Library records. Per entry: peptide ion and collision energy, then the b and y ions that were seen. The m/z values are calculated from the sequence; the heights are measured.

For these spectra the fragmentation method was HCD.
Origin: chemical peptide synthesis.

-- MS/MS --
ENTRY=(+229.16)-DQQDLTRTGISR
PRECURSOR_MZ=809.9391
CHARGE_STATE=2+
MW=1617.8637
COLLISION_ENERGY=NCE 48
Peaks
- 930.473: 70 [b6]
- 903.537: 20 [y8]
- 829.425: 160 [b5]
- 716.341: 880 [b4]
- 637.844: 40 [y11^2]
- 622.825: 30 [b9^2]
- 601.314: 210 [b3]
- 543.791: 20 [b7^2]
- 533.304: 200 [y5]
- 473.256: 370 [b2]
- 452.272: 80 [y8^2]
- 432.257: 170 [y4]
- 375.235: 40 [y3]
- 345.197: 1000 [b1]
- 262.151: 120 [y2]
- 175.119: 620 [y1]

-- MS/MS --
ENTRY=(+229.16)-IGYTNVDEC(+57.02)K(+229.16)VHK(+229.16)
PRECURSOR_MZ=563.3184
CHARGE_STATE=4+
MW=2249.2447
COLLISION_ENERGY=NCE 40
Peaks
- 1281.598: 20 [b9]
- 1121.568: 30 [b8]
- 992.525: 120 [b7]
- 954.506: 20 [y12^2]
- 877.498: 50 [b6]
- 869.466: 20 [b11^2]
- 844.464: 30 [y10^2]
- 819.932: 50 [b10^2]
- 793.940: 70 [y9^2]
- 778.430: 810 [b5]
- 736.918: 110 [y8^2]
- 687.384: 550 [y7^2]
- 664.387: 470 [b4]
- 629.871: 340 [y6^2]
- 612.403: 200 [y3]
- 565.349: 260 [y5^2]
- 563.339: 1000 [b3]
- 513.335: 650 [y2]
- 491.615: 10 [y8^3]
- 485.334: 160 [y4^2]
- 458.592: 40 [y7^3]
- 420.250: 50 [y6^3]
- 400.276: 580 [b2]
- 377.235: 30 [y5^3]
- 376.276: 730 [y1]
- 343.254: 200 [b1]
- 323.892: 10 [y4^3]
- 306.705: 40 [y3^2]
- 257.171: 240 [y2^2]

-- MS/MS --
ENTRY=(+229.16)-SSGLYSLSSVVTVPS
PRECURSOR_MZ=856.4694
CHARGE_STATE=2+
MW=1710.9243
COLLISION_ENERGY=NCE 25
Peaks
- 1509.836: 125 [b13]
- 1210.652: 125 [b10]
- 1111.583: 250 [b9]
- 1024.551: 125 [b8]
- 937.519: 250 [b7]
- 824.435: 250 [b6]
- 203.103: 1000 [y2]

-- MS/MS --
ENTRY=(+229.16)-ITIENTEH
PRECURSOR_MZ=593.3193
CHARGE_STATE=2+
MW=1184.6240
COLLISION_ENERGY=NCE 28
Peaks
- 1030.562: 770 [b7]
- 901.519: 120 [b6]
- 843.384: 10 [y7]
- 800.472: 130 [b5]
- 686.429: 110 [b4]
- 629.253: 10 [y5]
- 557.386: 60 [b3]
- 500.210: 20 [y4]
- 444.302: 30 [b2]
- 386.167: 20 [y3]
- 343.254: 30 [b1]
- 285.119: 50 [y2]
- 156.077: 1000 [y1]

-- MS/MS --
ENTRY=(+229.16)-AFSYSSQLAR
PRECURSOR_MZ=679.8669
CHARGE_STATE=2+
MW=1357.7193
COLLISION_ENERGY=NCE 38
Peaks
- 1184.615: 125 [b9]
- 1058.526: 208 [y9]
- 1000.494: 333 [b7]
- 911.458: 292 [y8]
- 872.435: 167 [b6]
- 824.426: 250 [y7]
- 785.403: 333 [b5]
- 698.371: 333 [b4]
- 661.363: 83 [y6]
- 535.308: 333 [b3]
- 448.276: 208 [b2]
- 359.240: 83 [y3]
- 301.207: 583 [b1]
- 246.156: 125 [y2]
- 175.119: 1000 [y1]

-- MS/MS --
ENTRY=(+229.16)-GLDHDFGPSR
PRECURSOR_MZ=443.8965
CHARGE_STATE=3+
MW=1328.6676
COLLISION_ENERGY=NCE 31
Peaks
- 815.379: 10 [y7]
- 767.389: 30 [b5]
- 678.321: 390 [y6]
- 652.362: 20 [b4]
- 578.285: 20 [b9^2]
- 563.294: 680 [y5]
- 534.769: 10 [b8^2]
- 515.303: 1000 [b3]
- 486.243: 100 [b7^2]
- 457.732: 50 [b6^2]
- 416.225: 450 [y4]
- 408.193: 80 [y7^2]
- 400.276: 60 [b2]
- 384.198: 880 [b5^2]
- 359.204: 130 [y3]
- 326.684: 350 [b4^2]
- 287.192: 20 [b1]
- 262.151: 10 [y2]
- 180.106: 10 [y3^2]
- 175.119: 90 [y1]

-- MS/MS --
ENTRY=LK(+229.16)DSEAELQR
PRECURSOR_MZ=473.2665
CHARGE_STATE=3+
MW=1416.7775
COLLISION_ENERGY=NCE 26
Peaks
- 1002.531: 20 [b7]
- 947.443: 100 [y8]
- 873.488: 20 [b6]
- 832.416: 100 [y7]
- 802.451: 90 [b5]
- 745.384: 350 [y6]
- 673.408: 110 [b4]
- 652.854: 190 [y9^2]
- 616.341: 1000 [y5]
- 586.376: 240 [b3]
- 558.311: 10 [b8^2]
- 545.304: 460 [y4]
- 501.769: 30 [b7^2]
- 471.349: 400 [b2]
- 437.248: 50 [b6^2]
- 416.712: 20 [y7^2]
- 416.262: 310 [y3]
- 401.729: 120 [b5^2]
- 337.208: 110 [b4^2]
- 308.674: 50 [y5^2]
- 303.178: 140 [y2]
- 293.692: 170 [b3^2]
- 236.178: 80 [b2^2]
- 175.119: 160 [y1]

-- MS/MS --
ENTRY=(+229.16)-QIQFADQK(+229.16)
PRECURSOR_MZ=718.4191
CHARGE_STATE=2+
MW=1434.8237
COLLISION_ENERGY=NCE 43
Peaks
- 932.504: 30 [b6]
- 837.467: 30 [y5]
- 817.477: 20 [b5]
- 746.440: 40 [b4]
- 690.398: 30 [y4]
- 619.361: 30 [y3]
- 599.371: 210 [b3]
- 504.334: 160 [y2]
- 471.313: 250 [b2]
- 376.276: 130 [y1]
- 358.229: 1000 [b1]

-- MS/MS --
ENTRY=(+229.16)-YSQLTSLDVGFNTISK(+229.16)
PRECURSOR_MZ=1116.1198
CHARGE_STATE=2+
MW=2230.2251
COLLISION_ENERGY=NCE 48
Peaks
- 1293.689: 30 [b10]
- 1209.668: 20 [y9]
- 1137.599: 130 [b8]
- 1022.572: 20 [b7]
- 938.551: 30 [y6]
- 909.488: 110 [b6]
- 822.456: 240 [b5]
- 791.482: 30 [y5]
- 721.408: 330 [b4]
- 677.440: 80 [y4]
- 608.324: 1000 [b3]
- 576.392: 140 [y3]
- 480.266: 740 [b2]
- 463.308: 460 [y2]
- 393.234: 860 [b1]
- 376.276: 350 [y1]